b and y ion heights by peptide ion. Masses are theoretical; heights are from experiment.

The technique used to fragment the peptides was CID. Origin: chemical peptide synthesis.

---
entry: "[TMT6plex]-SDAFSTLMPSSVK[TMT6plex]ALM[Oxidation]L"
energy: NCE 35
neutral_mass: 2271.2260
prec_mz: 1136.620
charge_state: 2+
x: [432.229, 503.266, 650.335, 737.367, 820.516, 838.414, 905.495, 941.013, 951.498, 997.555, 1006.617, 1071.073, 1082.539, 1093.649, 1190.702, 1321.742, 1434.826]
intensity: [33.3, 8.3, 16.7, 16.7, 25.0, 25.0, 41.7, 8.3, 50.0, 100.0, 8.3, 50.0, 100.0, 16.7, 66.7, 25.0, 8.3]
annotation: ["b_2", "b_3", "b_4", "b_5", "y_5", "b_6", "b_13++", "b_14++", "b_7", "b_15++", "y_7", "b_16++", "b_8", "y_8", "y_9", "y_10", "y_11"]

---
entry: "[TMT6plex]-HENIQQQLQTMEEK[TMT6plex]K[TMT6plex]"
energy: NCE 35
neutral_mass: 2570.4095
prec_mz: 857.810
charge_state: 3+
x: [248.639, 305.661, 362.203, 367.229, 376.276, 426.232, 431.792, 490.262, 496.272, 554.291, 561.833, 610.315, 612.357, 674.862, 676.386, 723.399, 725.386, 732.928, 733.534, 790.906, 796.958, 851.457, 860.987, 862.576, 919.949, 925.016, 979.516, 981.558, 991.619, 1038.580, 1098.578, 1103.101, 1107.574, 1122.659, 1220.658, 1223.707, 1348.717, 1351.766, 1464.850, 1709.848, 1838.890]
intensity: [5.6, 11.1, 5.6, 61.1, 55.6, 16.7, 22.2, 27.8, 55.6, 77.8, 11.1, 72.2, 50.0, 27.8, 27.8, 61.1, 16.7, 44.4, 55.6, 16.7, 38.9, 22.2, 11.1, 11.1, 5.6, 55.6, 33.3, 33.3, 50.0, 100.0, 72.2, 66.7, 44.4, 38.9, 27.8, 50.0, 16.7, 27.8, 16.7, 11.1, 11.1]
annotation: ["b_2++", "b_3++", "b_4++", "b_1", "y_1", "b_5++", "y_3++", "b_6++", "b_2", "b_7++", "y_5++", "b_3", "y_6++", "b_9++", "y_7++", "b_4", "b_10++", "y_8++", "y_2", "b_11++", "y_9++", "b_5", "y_10++", "y_3", "b_13++", "y_11++", "b_6", "y_12++", "y_4", "y_13++", "b_14++", "y_14++", "b_7", "y_5", "b_8", "y_6", "b_9", "y_7", "y_8", "b_12", "b_13"]

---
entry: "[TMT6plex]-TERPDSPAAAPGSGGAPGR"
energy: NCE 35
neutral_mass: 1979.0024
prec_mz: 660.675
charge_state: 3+
x: [308.684, 329.193, 331.218, 378.193, 400.230, 413.712, 414.724, 449.230, 457.252, 458.240, 460.260, 506.767, 514.273, 542.285, 576.791, 577.804, 601.305, 613.322, 616.362, 634.305, 690.359, 733.875, 755.379, 760.882, 762.386, 790.897, 825.403, 826.417, 828.441, 897.454, 903.453, 968.491, 1065.544, 1083.563, 1152.576, 1154.600, 1225.637]
intensity: [5.0, 5.0, 1.0, 27.0, 2.0, 5.0, 100.0, 3.0, 4.0, 17.0, 6.0, 3.0, 9.0, 11.0, 2.0, 29.0, 10.0, 57.0, 4.0, 2.0, 5.0, 3.0, 67.0, 4.0, 2.0, 14.0, 3.0, 17.0, 4.0, 6.0, 9.0, 2.0, 14.0, 2.0, 39.0, 9.0, 8.0]
annotation: ["b_3++", "y_3", "b_1", "y_9++", "y_4", "y_10++", "b_5++", "y_11++", "y_5", "b_6++", "b_2", "b_7++", "y_6", "b_8++", "y_14++", "b_9++", "y_7", "b_10++", "b_3", "y_15++", "b_12++", "b_13++", "y_9", "y_17++", "b_14++", "b_15++", "y_18++", "y_10", "b_5", "y_11", "b_18++", "y_12", "y_13", "b_8", "y_14", "b_9", "b_10"]

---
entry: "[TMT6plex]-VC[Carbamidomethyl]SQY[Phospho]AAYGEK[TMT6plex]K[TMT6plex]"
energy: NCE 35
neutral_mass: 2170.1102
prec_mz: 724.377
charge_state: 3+
x: [329.239, 367.270, 376.276, 431.792, 460.302, 489.269, 541.834, 576.301, 577.353, 612.871, 704.360, 733.534, 734.386, 798.415, 841.931, 862.576, 898.428, 919.598, 921.947, 947.390, 1018.427, 1082.661, 1089.464, 1153.698, 1224.735, 1252.527, 1309.549, 1438.591, 1467.765]
intensity: [43.0, 51.0, 41.0, 15.0, 100.0, 29.0, 90.0, 20.0, 35.0, 30.0, 56.0, 16.0, 18.0, 4.0, 53.0, 11.0, 40.0, 45.0, 33.0, 14.0, 12.0, 16.0, 35.0, 10.0, 8.0, 22.0, 6.0, 15.0, 2.0]
annotation: ["b_1", "y_2++", "y_1", "y_3++", "y_4++", "b_2", "y_5++", "b_3", "y_6++", "y_7++", "b_4", "y_2", "y_8++", "y_9++", "y_10++", "y_3", "b_11++", "y_4", "y_11++", "b_5", "b_6", "y_5", "b_7", "y_6", "y_7", "b_8", "b_9", "b_10", "y_8"]

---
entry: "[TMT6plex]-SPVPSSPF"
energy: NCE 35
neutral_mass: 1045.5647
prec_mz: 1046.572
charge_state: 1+
x: [317.202, 350.171, 414.255, 513.323, 534.256, 610.376, 633.324, 697.408, 730.377, 784.440, 881.493]
intensity: [9.0, 3.0, 3.0, 100.0, 39.0, 2.0, 1.0, 28.0, 33.0, 90.0, 3.0]
annotation: ["b_1", "y_3", "b_2", "b_3", "y_5", "b_4", "y_6", "b_5", "y_7", "b_6", "b_7"]

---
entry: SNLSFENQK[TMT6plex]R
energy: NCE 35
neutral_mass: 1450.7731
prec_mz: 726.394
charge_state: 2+
x: [315.166, 402.198, 452.264, 525.798, 532.377, 549.267, 569.314, 625.856, 639.338, 660.435, 678.309, 682.878, 774.478, 792.352, 903.521, 920.411, 1050.589, 1137.621, 1250.705, 1277.669]
intensity: [12.0, 6.0, 12.0, 37.4, 28.9, 6.0, 65.0, 100.0, 8.4, 31.3, 60.3, 56.6, 49.4, 7.2, 36.1, 3.6, 38.5, 38.5, 7.2, 59.0]
annotation: ["b_3", "b_4", "y_5++", "y_6++", "y_2", "b_5", "y_7++", "y_8++", "b_9++", "y_3", "b_6", "y_9++", "y_4", "b_7", "y_5", "b_8", "y_6", "y_7", "y_8", "b_9"]

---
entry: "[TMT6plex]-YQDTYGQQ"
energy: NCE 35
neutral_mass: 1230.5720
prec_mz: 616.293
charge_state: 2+
x: [275.135, 332.156, 393.234, 495.220, 521.292, 596.267, 636.319, 711.294, 737.367, 839.353, 900.430, 957.452, 1085.510]
intensity: [7.0, 21.0, 10.0, 31.0, 20.0, 73.0, 9.0, 10.0, 37.0, 5.0, 90.0, 24.0, 100.0]
annotation: ["y_2", "y_3", "b_1", "y_4", "b_2", "y_5", "b_3", "y_6", "b_4", "y_7", "b_5", "b_6", "b_7"]

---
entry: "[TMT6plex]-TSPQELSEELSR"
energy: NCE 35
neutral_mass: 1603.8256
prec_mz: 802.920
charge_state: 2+
x: [262.151, 331.218, 375.235, 417.222, 418.250, 504.278, 515.303, 545.772, 594.299, 633.320, 637.815, 643.361, 720.352, 772.404, 833.436, 885.488, 962.479, 972.520, 1090.537, 1101.562, 1187.590, 1230.605, 1274.622, 1343.689, 1430.721]
intensity: [2.0, 20.0, 16.0, 2.0, 30.0, 30.0, 2.0, 2.0, 3.0, 7.0, 2.0, 17.0, 21.0, 59.0, 42.0, 36.0, 14.0, 16.0, 4.0, 43.0, 100.0, 44.0, 59.0, 17.0, 23.0]
annotation: ["y_2", "b_1", "y_3", "y_7++", "b_2", "y_4", "b_3", "y_9++", "y_10++", "y_5", "y_11++", "b_4", "y_6", "b_5", "y_7", "b_6", "y_8", "b_7", "y_9", "b_8", "y_10", "b_9", "y_11", "b_10", "b_11"]

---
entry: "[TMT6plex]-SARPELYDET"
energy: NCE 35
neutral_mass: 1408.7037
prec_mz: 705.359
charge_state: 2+
x: [385.722, 388.239, 442.264, 511.743, 523.795, 527.198, 544.340, 547.262, 581.309, 640.282, 641.393, 645.830, 770.436, 866.378, 883.520, 1046.583]
intensity: [6.0, 2.0, 3.0, 1.0, 6.0, 3.0, 4.0, 3.0, 100.0, 1.0, 2.0, 34.0, 2.0, 7.0, 2.0, 1.0]
annotation: ["b_5++", "b_2", "b_6++", "y_8++", "b_7++", "y_4", "b_3", "y_9++", "b_8++", "y_5", "b_4", "b_9++", "b_5", "y_7", "b_6", "b_7"]

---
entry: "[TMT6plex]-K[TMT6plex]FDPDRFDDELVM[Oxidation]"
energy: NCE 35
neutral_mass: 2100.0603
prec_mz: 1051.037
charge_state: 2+
x: [587.428, 734.497, 740.403, 797.917, 849.523, 862.438, 918.980, 946.576, 968.514, 1040.472, 1061.603, 1252.551, 1479.800, 1594.827]
intensity: [5.0, 2.0, 9.0, 14.0, 100.0, 10.0, 7.0, 1.0, 33.0, 2.0, 13.0, 32.0, 1.0, 1.0]
annotation: ["b_1", "b_2", "b_8++", "b_9++", "b_3", "b_10++", "b_11++", "b_4", "b_12++", "y_8", "b_5", "y_10", "b_8", "b_9"]